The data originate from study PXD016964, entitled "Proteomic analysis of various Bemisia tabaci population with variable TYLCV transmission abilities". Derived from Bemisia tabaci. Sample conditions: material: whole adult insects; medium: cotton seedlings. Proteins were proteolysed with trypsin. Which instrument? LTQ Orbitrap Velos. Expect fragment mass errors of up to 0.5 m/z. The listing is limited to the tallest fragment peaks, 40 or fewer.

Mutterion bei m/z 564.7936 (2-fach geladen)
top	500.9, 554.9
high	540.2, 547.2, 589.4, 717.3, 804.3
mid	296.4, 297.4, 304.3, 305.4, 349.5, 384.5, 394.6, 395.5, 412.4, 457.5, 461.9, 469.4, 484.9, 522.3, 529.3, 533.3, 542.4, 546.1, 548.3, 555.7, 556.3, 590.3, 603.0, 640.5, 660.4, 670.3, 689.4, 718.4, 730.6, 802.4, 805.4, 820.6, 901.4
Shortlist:
  AGPVSGAPMSVR [firm, 99%]
Modifications: none
Error: -2.7 ppm
Explained intensity: 44%
Bonds covered: 6 of 11
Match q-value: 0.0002
Protein: ERC protein 2 (BEMITA_LOCUS10832, A0A9P0AI73)
Species: Bemisia tabaci
Peak labels: 589.4 y5 | 660.4 y6 | 717.3 y7 | 804.3 y8 | 500.9 y10^2+ | 529.3 y11^2+ | 469.4 b6 | 540.2 b7 | 522.3 b7-18 | 590.3 y5 13C | 718.4 y7 13C | 805.4 y8 13C